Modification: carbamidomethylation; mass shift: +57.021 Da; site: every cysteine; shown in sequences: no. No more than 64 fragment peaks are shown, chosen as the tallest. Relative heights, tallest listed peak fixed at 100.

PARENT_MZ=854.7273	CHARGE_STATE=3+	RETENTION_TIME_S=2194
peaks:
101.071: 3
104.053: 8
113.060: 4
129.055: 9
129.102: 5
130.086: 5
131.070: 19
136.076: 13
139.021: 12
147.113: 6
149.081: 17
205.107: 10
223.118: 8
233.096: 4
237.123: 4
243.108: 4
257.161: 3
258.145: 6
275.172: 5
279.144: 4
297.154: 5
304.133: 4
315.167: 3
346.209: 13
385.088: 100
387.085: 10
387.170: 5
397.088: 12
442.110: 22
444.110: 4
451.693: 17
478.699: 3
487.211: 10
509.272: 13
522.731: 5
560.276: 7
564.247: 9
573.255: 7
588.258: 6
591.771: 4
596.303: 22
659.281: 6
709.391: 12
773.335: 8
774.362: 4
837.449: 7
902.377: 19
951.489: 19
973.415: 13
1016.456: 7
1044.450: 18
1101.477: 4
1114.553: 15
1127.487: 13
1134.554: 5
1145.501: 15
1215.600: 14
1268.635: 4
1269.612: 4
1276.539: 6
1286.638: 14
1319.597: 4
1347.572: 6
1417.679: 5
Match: AREACANEAATMATYNQLSYAQK
Certainty: 99%
Next best: n/a
Modified residues: only the fixed ones; Formula: C106H168N32O38S2; Error: -1.5 ppm; Backbone bonds with an ion: 17 of 22; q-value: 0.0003; Protein: Stabilin-2 (STAB2, Q8WWQ8); Precursor neutral mass: 2561.160 Da
Fragment matches: 147.11: y1, 275.17: y2, 346.21: y3, 509.27: y4, 596.30: y5, 709.39: y6, 837.45: y7, 951.49: y8, 1114.55: y9, 1215.60: y10, 1286.64: y11, 1417.68: y12, 588.26: b5, 773.34: b7, 387.17: b7(2+), 902.38: b8, 451.69: b8(2+), 973.42: b9, 487.21: b9(2+), 1044.45: b10, 522.73: b10(2+), 1145.50: b11, 573.26: b11(2+), 1276.54: b12, 1347.57: b13, 129.10: y1-H2O, 130.09: y1-NH3, 257.16: y2-H2O, 258.15: y2-NH3, 1268.64: y11-H2O, 1269.61: y11-NH3, 478.70: b9-NH3(2+), 1127.49: b11-H2O, 564.25: b11-H2O(2+), 1016.46: a10, 233.10: int. TM, 243.11: int. NQ, 304.13: int. ATM, 101.07: immonium Q, 104.05: immonium M, 136.08: immonium Y

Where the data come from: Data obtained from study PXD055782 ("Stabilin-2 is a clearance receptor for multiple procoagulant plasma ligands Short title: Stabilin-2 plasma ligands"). The sample is from Homo sapiens. The study looks for plasma proteins cleared by the receptor stabilin-2, whose damaging variants are linked to venous thrombosis. Cells stably expressing stabilin-2 fused to TurboID were incubated with human plasma and biotin. Biotinylated proteins from endocytic vesicles were purified on streptavidin and identified by mass spectrometry to find stabilin-2 specific ligands. The sample: material: cultured cells incubated with human plasma; treatment: human plasma and biotin (TurboID proximity labeling); extract: streptavidin pull-down of biotinylated proteins. For digestion, trypsin was used. Fragmentation by HCD; spectra measured on Q Exactive.